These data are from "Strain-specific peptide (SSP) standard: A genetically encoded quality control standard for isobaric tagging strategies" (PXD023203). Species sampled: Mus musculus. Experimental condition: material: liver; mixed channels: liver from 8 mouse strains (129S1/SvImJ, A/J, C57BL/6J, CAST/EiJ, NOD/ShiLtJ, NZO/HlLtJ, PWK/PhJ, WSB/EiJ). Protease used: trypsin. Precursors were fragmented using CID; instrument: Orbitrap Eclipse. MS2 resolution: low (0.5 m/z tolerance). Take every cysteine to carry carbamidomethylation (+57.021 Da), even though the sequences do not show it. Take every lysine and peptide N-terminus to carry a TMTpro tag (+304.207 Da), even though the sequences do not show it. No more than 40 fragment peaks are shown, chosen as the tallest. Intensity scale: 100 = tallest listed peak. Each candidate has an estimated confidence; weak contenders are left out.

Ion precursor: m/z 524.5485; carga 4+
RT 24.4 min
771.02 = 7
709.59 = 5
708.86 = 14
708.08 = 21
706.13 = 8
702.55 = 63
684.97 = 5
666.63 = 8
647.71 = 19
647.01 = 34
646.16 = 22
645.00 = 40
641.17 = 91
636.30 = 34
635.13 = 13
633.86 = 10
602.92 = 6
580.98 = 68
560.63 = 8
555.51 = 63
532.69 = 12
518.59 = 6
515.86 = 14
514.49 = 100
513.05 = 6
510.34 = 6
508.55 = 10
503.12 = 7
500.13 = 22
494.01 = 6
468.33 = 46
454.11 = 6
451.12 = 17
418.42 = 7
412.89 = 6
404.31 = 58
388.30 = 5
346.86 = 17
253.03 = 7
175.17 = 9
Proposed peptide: IHHDQPMKPLDR
Confidence: very strong, 99%
Molecular formula: C80[13C]14H153N23[15N]4O24S
Theoretical neutral mass: 2094.1654 Da
Mass error: -0.2 ppm
Explained intensity: 67%
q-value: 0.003
Precursor neutral mass: 2094.165 Da
Residues whose order the peaks leave open: P6-K8, P9-D11
Annotated peaks:
771.02 = 7 [y10^2]
709.59 = 5 [unassigned]
708.86 = 14 [unassigned]
708.08 = 21 [unassigned]
706.13 = 8 [unassigned]
702.55 = 63 [y9^2]
684.97 = 5 [unassigned]
666.63 = 8 [unassigned]
647.71 = 19 [unassigned]
647.01 = 34 [unassigned]
646.16 = 22 [unassigned]
645.00 = 40 [y8^2]
641.17 = 91 [b11^3]
636.30 = 34 [unassigned]
635.13 = 13 [unassigned]
633.86 = 10 [unassigned]
602.92 = 6 [unassigned]
580.98 = 68 [y7^2]
560.63 = 8 [unassigned]
555.51 = 63 [b2]
532.69 = 12 [y6^2 or b8^3]
518.59 = 6 [unassigned]
515.86 = 14 [unassigned]
514.49 = 100 [y10^3]
513.05 = 6 [unassigned]
510.34 = 6 [unassigned]
508.55 = 10 [unassigned]
503.12 = 7 [unassigned]
500.13 = 22 [y4]
494.01 = 6 [unassigned]
468.33 = 46 [b5^2]
454.11 = 6 [unassigned]
451.12 = 17 [unassigned]
418.42 = 7 [b1]
412.89 = 6 [unassigned]
404.31 = 58 [b4^2]
388.30 = 5 [unassigned]
346.86 = 17 [b3^2]
253.03 = 7 [unassigned]
175.17 = 9 [y1]